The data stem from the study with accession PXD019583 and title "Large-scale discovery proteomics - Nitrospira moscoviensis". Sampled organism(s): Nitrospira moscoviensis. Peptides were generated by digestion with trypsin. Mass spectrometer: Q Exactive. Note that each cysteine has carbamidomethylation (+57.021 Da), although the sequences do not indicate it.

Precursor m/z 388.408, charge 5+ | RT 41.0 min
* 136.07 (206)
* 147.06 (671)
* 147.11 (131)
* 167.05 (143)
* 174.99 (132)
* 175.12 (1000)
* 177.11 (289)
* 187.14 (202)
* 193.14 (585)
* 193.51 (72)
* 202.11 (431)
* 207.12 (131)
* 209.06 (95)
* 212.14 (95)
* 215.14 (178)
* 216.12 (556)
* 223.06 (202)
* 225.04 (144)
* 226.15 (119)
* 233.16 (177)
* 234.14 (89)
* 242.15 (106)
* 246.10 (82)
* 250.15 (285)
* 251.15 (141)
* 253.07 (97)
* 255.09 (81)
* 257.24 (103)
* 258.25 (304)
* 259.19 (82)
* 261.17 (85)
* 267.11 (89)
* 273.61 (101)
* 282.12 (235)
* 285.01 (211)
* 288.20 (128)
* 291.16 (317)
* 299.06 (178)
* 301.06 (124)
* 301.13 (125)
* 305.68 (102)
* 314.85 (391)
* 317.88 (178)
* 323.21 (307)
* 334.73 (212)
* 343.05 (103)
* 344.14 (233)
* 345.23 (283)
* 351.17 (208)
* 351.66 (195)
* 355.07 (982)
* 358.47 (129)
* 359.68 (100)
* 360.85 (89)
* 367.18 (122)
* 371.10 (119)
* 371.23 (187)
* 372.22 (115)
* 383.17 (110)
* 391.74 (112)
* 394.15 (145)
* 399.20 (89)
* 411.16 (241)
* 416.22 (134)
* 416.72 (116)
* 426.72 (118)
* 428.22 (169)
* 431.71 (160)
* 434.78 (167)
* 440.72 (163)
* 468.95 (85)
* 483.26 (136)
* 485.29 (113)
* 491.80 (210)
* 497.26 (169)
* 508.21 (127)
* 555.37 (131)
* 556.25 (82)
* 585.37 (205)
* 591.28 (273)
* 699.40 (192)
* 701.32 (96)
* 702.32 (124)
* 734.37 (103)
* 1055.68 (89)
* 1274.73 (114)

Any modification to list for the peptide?
Modifications to report: none.

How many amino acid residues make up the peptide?
Number of residues: 17.

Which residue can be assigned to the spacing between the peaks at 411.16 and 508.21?
The observed gap, 97.05, agrees with the residue mass of proline (P), 97.05.

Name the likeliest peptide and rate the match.
GSHEPPKFIILQYHGSK
How sure: secure, 99%

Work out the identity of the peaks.
y1	147.11
y2	234.14
y3	291.16
y4	428.22
y5	591.28
y7++	416.72
b3	282.12
b4	411.16
b5	508.21
b7++	367.18
b8++	440.72
b9++	497.26
y6-H2O	701.32
y6-NH3	702.32
y6-H2O++	351.17
y6-NH3++	351.66
b8-H2O++	431.71
a4	383.17
imm Y	136.07